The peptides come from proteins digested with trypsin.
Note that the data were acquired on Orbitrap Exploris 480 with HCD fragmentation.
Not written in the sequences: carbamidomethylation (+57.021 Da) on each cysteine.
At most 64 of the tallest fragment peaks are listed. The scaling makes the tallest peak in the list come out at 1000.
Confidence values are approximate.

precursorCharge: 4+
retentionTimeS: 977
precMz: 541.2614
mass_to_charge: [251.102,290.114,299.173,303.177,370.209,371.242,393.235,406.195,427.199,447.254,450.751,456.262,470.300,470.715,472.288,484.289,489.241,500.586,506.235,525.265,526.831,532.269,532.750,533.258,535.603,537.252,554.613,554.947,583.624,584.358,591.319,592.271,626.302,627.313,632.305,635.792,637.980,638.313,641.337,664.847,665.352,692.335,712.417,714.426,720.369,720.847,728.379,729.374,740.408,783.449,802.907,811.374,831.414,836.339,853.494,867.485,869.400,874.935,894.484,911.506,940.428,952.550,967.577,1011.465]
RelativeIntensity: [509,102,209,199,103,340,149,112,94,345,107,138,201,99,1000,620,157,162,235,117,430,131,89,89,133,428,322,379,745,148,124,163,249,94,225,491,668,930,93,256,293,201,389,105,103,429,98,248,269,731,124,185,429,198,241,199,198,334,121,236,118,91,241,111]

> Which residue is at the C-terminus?
The residue is arginine (R).

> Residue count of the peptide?
The peptide is 19 residues long.

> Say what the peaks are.
472.288 [y4]; 714.426 [y6]; 393.235 [y7 2+]; 450.751 [y8 2+]; 664.847 [y12 2+]; 729.374 [y13 2+]; 802.907 [y14 2+]; 535.603 [y14 3+]; 831.414 [y15 2+]; 554.613 [y15 3+]; 874.935 [y16 2+]; 583.624 [y16 3+]; 637.980 [y17 3+]; 692.335 [y18 3+]; 251.102 [b2]; 720.369 [y13-H2O 2+]; 554.947 [y15 3+ iso1]; 638.313 [y17 3+ iso1]; 665.352 [y12 2+ iso1]

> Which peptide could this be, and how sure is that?
#1 SYYSGFEGKQDDANKPSLR (confidence 0.99)
Likely interfering peptide: GLQAQNVRPV [z=2] - 299.173 [b3]; 370.209 [b4]; 371.242 [y3]; 783.449 [y7]; 867.485 [b8]; 911.506 [y8]